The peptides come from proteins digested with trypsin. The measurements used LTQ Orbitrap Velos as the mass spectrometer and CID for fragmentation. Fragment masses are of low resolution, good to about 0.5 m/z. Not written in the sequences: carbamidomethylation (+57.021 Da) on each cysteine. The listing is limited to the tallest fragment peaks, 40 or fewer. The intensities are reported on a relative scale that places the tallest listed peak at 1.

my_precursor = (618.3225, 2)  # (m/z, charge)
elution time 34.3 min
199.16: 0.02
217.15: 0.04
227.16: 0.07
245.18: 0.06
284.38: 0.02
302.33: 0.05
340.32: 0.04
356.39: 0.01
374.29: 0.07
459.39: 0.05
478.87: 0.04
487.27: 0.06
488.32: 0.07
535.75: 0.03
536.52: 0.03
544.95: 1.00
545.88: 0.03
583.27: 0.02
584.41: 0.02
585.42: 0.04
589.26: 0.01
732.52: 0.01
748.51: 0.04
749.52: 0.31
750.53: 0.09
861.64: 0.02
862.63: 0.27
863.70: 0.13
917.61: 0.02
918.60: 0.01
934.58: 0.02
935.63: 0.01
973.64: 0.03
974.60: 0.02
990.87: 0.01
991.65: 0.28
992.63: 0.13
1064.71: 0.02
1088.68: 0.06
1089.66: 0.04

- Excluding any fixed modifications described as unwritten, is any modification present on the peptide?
  Yes. Reportable: a heavy SILAC label on K9.

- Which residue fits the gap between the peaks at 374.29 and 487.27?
  The spacing of 112.98 matches leucine or isoleucine (L/I), whose residue mass is 113.08.

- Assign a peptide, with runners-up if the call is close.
  FPELFNWFK[Label:13C(6)15N(2)] (0.99)

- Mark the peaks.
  {"302.33": "y2", "488.32": "y3", "749.52": "y5", "862.63": "y6", "991.65": "y7", "1088.68": "y8", "544.95": "y8^2", "245.18": "b2", "374.29": "b3", "487.27": "b4", "748.51": "b6", "934.58": "b7", "585.42": "y4-17", "973.64": "y7-18", "227.16": "b2-18", "917.61": "b7-17", "217.15": "a2", "459.39": "a4", "750.53": "y5 iso1", "863.70": "y6 iso1", "918.60": "b7-17 iso1", "935.63": "b7 iso1", "992.63": "y7 iso1", "1089.66": "y8 iso1"}

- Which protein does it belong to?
  Paired amphipathic helix protein Sin3a (Sin3a, Q60520), residues 512 to 520.